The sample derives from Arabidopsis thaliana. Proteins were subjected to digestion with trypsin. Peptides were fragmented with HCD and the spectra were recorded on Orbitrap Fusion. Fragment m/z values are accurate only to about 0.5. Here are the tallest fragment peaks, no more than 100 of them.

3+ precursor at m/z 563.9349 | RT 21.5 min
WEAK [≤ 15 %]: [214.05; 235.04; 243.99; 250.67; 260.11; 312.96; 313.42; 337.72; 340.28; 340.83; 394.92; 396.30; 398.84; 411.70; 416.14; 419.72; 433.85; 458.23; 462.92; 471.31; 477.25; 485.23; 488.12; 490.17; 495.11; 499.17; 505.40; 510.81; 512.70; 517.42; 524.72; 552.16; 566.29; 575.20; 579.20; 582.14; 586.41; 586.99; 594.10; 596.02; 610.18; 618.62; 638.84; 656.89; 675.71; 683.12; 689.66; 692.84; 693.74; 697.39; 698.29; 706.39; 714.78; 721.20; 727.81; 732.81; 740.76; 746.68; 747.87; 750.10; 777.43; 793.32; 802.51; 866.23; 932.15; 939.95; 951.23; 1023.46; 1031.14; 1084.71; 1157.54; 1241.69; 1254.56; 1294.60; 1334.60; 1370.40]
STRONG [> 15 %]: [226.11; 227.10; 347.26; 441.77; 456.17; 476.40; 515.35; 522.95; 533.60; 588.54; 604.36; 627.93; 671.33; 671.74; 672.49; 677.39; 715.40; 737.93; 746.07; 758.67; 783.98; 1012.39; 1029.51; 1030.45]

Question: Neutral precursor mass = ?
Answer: 1688.783 Da, the result of (m/z minus 1.00728) times 3.

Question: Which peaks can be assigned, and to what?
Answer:
* 347.26 = y3
* 476.40 = y4
* 604.36 = y5
* 1029.51 = y9
* 1157.54 = y10
* 1254.56 = y11
* 627.93 = y11(2+)
* 671.74 = y12(2+)
* 758.67 = y14(2+)
* 586.41 = y5-18
* 515.35 = y9(2+) or b6-18
* 477.25 = y4 iso1

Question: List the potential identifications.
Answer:
- SSSSSPKPDNVQEAEK	0.99

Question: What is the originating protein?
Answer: Peptide methionine sulfoxide reductase B1, chloroplastic (MSRB1, Q9C8M2), residues 52 to 67; the same sequence is also encoded elsewhere (other genes: 1).